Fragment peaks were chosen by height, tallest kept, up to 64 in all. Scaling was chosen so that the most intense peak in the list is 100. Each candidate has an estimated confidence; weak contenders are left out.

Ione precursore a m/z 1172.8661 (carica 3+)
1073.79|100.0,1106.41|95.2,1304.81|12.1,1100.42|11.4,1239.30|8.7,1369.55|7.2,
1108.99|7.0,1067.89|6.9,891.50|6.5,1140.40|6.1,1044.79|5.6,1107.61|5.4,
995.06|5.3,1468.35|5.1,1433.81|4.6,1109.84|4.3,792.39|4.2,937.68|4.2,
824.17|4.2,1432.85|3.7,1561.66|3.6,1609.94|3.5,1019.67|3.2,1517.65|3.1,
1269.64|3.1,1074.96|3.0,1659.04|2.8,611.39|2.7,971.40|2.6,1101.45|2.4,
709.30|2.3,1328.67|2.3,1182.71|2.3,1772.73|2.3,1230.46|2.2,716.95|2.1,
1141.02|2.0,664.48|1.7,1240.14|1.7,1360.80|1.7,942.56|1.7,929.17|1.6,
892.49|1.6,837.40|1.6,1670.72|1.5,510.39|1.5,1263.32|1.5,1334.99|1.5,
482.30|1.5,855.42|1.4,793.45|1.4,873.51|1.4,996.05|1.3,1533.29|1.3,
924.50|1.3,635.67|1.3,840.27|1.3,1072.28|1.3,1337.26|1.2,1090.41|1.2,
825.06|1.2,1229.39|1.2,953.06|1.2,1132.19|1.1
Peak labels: y7 at 792.39; y8 at 891.50; y9 at 1019.67; y10 at 1182.71; y11 at 1269.64; y12 at 1432.85; y12(2+) at 716.95; y14(2+) at 824.17; y17(2+) at 995.06; y18(2+) at 1044.79; y19(2+) at 1108.99; y21(2+) at 1239.30; y23(2+) at 1369.55; y24(2+) at 1433.81; y28(2+) at 1659.04; y28(3+) at 1106.41; y25-H3PO4(2+) at 1468.35; y28-H3PO4(2+) at 1609.94; b16-H3PO4 at 1772.73; y27(3+) or y28-H3PO4(3+) at 1073.79; y19-H2O(2+) or y28-H2O(3+) at 1100.42; y22(2+) or b22-H2O(2+) at 1304.81; y7 13C at 793.45; y8 13C at 892.49
Interpretation: SLPGES[Phospho]EEMMEEVDQVTLYSYKVQSTITSR
Certainty: likely
Alternatives: S[Phospho]LPGESEEMMEEVDQVTLYSYKVQSTITSR [unlikely]
The site of the modification is ambiguous.
Taxon: Homo sapiens
Precursor neutral mass: 3515.576 Da

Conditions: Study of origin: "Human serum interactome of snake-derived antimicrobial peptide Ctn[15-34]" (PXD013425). Organism(s): Homo sapiens. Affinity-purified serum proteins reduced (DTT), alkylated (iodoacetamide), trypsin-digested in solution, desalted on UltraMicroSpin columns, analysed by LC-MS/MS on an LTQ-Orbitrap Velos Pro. Proteins were digested with trypsin. How were the spectra acquired? On LTQ Orbitrap Velos, using CID. Fragment masses are of low resolution, good to about 0.5 m/z.